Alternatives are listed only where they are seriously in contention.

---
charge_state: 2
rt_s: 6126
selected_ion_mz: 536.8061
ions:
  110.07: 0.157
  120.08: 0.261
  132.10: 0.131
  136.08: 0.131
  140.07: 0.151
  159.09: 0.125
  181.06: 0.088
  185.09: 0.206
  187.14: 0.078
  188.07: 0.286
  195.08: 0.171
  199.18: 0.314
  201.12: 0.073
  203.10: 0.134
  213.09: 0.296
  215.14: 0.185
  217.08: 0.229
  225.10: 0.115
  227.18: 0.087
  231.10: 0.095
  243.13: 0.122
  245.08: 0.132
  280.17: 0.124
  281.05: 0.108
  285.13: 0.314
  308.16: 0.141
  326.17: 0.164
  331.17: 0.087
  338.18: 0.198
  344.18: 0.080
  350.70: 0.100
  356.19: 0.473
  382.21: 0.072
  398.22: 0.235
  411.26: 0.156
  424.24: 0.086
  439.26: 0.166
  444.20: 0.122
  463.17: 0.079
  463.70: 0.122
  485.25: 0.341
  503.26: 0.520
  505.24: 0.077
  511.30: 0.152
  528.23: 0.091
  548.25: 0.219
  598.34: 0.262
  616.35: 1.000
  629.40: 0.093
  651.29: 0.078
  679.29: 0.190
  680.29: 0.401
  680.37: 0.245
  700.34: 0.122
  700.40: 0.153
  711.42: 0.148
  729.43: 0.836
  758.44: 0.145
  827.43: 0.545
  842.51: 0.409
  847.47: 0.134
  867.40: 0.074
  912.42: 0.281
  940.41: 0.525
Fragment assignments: 132.10 = y1 +L; 356.19 = y3 +HS; 503.26 = y4 +F; 616.35 = y5 +I; 729.43 = y6 +I; 842.51 = y7 +I; 231.10 = b2 +ET; 344.18 = b3 +I; 201.12 = y2-H2O; 338.18 = y3-H2O; 485.25 = y4-H2O; 598.34 = y5-H2O; 711.42 = y6-H2O; 213.09 = b2-H2O; 326.17 = b3-H2O; 439.26 = b4-H2O; 203.10 = a2; 187.14 = internal TI-CO; 199.18 = internal II-CO; 215.14 = internal TI; 225.10 = internal HS; 227.18 = internal II; 285.13 = internal FH; 398.22 = internal IFH; 511.30 = internal IIFH; 110.07 = H immonium; 120.08 = F immonium
Rank 1: ETIIIFHSL (99%)
Modifications: none | Molecular formula: C51H81N11O14 | Theoretical neutral mass: 1071.5964 Da | Precursor error: +1.1 ppm | Matched intensity: 54% | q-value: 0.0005 | Measured neutral mass: 1071.598 Da | Residues whose order the peaks leave open: E1-T2, H7-S8

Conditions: Biological source: Homo sapiens. Conditions of this sample: material: primary tumor tissue (large intestine); clinical group: colorectal adenocarcinoma; extract: HLA class I peptides (W6/32 immunoprecipitation). Enzyme field: none; sample not digested. Data acquired on Orbitrap Ascend.